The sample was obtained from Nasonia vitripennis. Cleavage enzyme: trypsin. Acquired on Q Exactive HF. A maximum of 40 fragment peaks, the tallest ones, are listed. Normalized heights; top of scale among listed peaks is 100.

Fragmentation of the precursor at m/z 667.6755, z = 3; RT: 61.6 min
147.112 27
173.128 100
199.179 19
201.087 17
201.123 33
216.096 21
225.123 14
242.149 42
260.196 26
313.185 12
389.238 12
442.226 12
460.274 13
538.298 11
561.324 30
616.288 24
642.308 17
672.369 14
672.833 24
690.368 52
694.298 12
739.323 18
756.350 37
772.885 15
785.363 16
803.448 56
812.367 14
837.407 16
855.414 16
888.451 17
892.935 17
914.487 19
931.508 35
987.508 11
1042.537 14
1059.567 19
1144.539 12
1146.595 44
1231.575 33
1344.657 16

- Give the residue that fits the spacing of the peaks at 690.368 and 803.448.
  Gap 113.080: leucine or isoleucine (L/I), residue mass 113.084.

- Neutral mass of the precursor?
  2000.005 Da, calculated as (m/z − 1.00728) × 3.

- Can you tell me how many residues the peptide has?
  18 residues in total.

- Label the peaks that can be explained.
  - 147.112: y1+ +K
- 260.196: y2+ +L
- 389.238: y3+ +E
- 460.274: y4+ +A
- 561.324: y5+ +T
- 690.368: y6+ +E
- 803.448: y7+ +L
- 931.508: y8+ +Q
- 1059.567: y9+ +Q
- 1146.595: y10+ +S
- 242.149: b2+ +LQ
- 313.185: b3+ +A
- 442.226: b4+ +E
- 642.308: b6+ +AE
- 756.350: b7+ +N
- 855.414: b8+ +V
- 914.487: y8-NH3+
- 1042.537: y9-NH3+
- 225.123: b2-NH3+
- 739.323: b7-NH3+
- 837.407: b8-H2O+
- 201.087: int. AE
- 216.096: int. SQ

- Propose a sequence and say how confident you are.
  #1 LQAEAENVSQQLETAELK: 0.99